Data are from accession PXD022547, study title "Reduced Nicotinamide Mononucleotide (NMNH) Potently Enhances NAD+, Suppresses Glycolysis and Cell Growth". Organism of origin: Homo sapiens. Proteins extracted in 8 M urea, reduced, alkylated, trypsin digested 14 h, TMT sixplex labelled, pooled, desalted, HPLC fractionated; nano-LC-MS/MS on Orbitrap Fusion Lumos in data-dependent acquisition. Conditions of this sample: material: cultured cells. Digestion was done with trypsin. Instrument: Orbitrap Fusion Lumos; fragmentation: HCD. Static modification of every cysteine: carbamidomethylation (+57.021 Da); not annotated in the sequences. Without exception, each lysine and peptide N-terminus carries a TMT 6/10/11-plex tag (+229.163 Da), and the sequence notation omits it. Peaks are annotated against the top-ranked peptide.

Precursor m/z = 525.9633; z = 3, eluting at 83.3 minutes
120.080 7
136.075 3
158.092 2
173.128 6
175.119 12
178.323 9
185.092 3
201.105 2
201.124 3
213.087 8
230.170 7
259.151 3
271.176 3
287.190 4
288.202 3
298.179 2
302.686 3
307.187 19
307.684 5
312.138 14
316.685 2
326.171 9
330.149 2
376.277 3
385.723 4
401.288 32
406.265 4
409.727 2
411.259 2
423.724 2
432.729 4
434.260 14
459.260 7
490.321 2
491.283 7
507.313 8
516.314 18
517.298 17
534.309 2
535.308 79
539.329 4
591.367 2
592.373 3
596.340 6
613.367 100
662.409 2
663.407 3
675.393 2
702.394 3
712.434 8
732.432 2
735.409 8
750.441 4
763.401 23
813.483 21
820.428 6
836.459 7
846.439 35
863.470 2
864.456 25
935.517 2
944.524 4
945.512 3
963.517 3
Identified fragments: 120.080 [immonium F] | 158.092 [y1-NH3] | 173.128 [TV-CO internal] | 175.119 [y1] | 185.092 [PD-CO internal] | 201.124 [TV internal] | 213.087 [PD internal] | 230.170 [cleaved tag] | 271.176 [y2-NH3] | 287.190 [b1] | 288.202 [y2] | 298.179 [y5-H2O 2+] | 307.187 [y5 2+] | 312.138 [TPM-H2O internal] | 326.171 [PDL internal] | 330.149 [TPM internal] | 401.288 [y3] | 406.265 [a2] | 434.260 [b2] | 507.313 [a3] | 516.314 [y4] | 517.298 [b3-H2O] | 535.308 [b3] | 596.340 [y5-NH3] | 613.367 [y5] | 712.434 [y6] | 735.409 [a5] | 763.401 [b5] | 813.483 [y7] | 836.459 [a6] | 846.439 [b6-H2O] | 864.456 [b6] | 935.517 [a7] | 944.524 [y8] | 945.512 [b7-H2O] | 963.517 [b7]
Rank 1: GFTPMTVPDLLR [0.99]
Calculated mass: 1574.8693 Da
Error: -0.8 ppm
Bond coverage: 11 of 11
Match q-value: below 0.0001
Taxon: Homo sapiens
Precursor neutral mass: 1574.868 Da
Residues whose order the peaks leave open: none